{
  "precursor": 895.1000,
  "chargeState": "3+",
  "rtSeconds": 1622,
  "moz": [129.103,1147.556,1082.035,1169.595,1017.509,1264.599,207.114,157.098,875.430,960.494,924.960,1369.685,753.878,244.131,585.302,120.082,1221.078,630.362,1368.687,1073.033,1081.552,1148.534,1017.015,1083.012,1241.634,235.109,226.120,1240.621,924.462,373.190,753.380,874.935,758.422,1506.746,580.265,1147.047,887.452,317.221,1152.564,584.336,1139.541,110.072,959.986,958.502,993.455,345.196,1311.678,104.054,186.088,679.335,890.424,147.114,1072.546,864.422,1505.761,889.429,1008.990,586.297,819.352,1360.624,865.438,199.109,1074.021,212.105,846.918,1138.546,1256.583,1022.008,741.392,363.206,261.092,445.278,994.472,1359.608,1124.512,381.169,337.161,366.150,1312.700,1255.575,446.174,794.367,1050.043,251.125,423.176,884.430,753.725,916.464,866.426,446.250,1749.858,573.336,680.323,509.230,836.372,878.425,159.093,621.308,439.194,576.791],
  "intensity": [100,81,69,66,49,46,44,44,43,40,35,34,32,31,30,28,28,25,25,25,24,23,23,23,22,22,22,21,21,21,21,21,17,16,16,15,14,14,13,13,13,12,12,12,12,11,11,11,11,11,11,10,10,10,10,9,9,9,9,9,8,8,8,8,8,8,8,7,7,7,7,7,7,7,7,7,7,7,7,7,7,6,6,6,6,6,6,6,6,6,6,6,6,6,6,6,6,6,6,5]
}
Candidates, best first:
#1 GVSFMENAVGWHGAAPNAEQGQQGLK (0.99)
Molecular formula: C116H175N35O37S
Explained intensity: 60%
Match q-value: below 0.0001
Protein: 1-deoxy-D-xylulose-5-phosphate synthase (DEACI_0331, A0A8S0WKY8)
Residues: 243-268
Peak labels:
immonium M	104.054
immonium H	110.072
immonium F	120.082
a2	129.103
y1	147.114
b2	157.098
immonium W	159.093
NA internal	186.088
SF-CO internal	207.114
PN internal	212.105
b3-H2O	226.120
SF internal	235.109
b3	244.131
ME internal	261.092
y3	317.221
SFM internal	366.150
b4-H2O	373.190
GWH internal	381.169
y4	445.278
MENA internal	446.174
y5	573.336
y11-NH3++	576.791
y11++	585.302
y6	630.362
y7-NH3	741.392
y15++	753.380
y15++ 13C	753.878
y7	758.422
b8-NH3	819.352
b8	836.372
y17-NH3++	866.426
y17++	874.935
y8	887.452
parent-NH3+++	889.429
y18++	924.462
y18++ 13C	924.960
y9	958.502
y19++	959.986
y20++	1017.015
y20++ 13C	1017.509
y10	1072.546
y21-NH3++	1073.033
y22-NH3++	1138.546
y22++	1147.047
y11-NH3	1152.564
y11	1169.595
y12	1240.621
y12 13C	1241.634
y24-NH3++	1255.575
y13	1311.678
y14	1368.687
y14 13C	1369.685
y15	1505.761

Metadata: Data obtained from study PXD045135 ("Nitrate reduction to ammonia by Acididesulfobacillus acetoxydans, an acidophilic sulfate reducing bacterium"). Species: Acididesulfobacillus acetoxydans. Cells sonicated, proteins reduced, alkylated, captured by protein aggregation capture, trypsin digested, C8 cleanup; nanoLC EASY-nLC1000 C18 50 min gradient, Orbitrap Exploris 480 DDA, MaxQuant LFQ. Conditions of this sample: strain: DSM 29876; material: cells; medium: anoxic basal medium with glycerol and yeast extract; time: mid-exponential phase; treatment: nitrate as electron acceptor (20 mM nitrate). The digestion used trypsin. Which instrument and fragmentation? Orbitrap Exploris 480 and HCD.